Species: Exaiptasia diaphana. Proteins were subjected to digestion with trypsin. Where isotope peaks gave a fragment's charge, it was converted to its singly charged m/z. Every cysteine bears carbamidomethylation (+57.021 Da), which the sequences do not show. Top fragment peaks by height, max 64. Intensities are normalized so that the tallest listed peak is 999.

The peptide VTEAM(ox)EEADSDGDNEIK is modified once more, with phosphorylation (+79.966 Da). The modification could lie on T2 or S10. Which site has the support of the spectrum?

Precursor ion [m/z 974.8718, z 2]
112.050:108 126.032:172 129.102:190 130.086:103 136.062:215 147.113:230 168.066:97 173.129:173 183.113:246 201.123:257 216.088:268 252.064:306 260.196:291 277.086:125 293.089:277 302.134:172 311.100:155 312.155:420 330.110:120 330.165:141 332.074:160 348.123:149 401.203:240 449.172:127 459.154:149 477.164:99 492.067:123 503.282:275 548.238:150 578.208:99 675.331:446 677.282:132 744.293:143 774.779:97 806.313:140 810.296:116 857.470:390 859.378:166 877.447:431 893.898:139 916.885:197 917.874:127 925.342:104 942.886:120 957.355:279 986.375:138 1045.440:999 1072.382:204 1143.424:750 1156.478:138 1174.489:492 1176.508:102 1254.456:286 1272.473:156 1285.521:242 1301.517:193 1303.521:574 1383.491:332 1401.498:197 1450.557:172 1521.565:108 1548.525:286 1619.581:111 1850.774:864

The modification resides on S10; written in full, VTEAM(ox)EEADS(ph)DGDNEIK. ion(s): b2 at 201.123, y10 at 1143.424 and y13 at 1548.525 | fits: S10 | does not fit: T2.

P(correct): 99%
Identified fragments: 147.113 [y1], 260.196 [y2], 503.282 [y4], 675.331 [y6], 957.355 [y8], 1072.382 [y9], 1143.424 [y10], 1272.473 [y11], 1401.498 [y12], 1548.525 [y13], 774.779 [y13 2+], 1619.581 [y14], 810.296 [y14 2+], 925.342 [y16 2+], 201.123 [b2], 330.165 [b3], 401.203 [b4], 548.238 [b5], 677.282 [b6], 129.102 [y1-H2O], 130.086 [y1-NH3], 1045.440 [y10-H3PO4], 1174.489 [y11-H3PO4], 1254.456 [y11-H2O], 1303.521 [y12-H3PO4], 1383.491 [y12-H2O], 1450.557 [y13-H3PO4], 183.113 [b2-H2O], 312.155 [b3-H2O], 173.129 [a2], 277.086 [int. M(ox)E], 302.134 [int. TEA], 330.110 [int. EAM(ox)-H2O], 348.123 [int. EAM(ox)], 449.172 [int. TEAM(ox)], 477.164 [int. EAM(ox)E]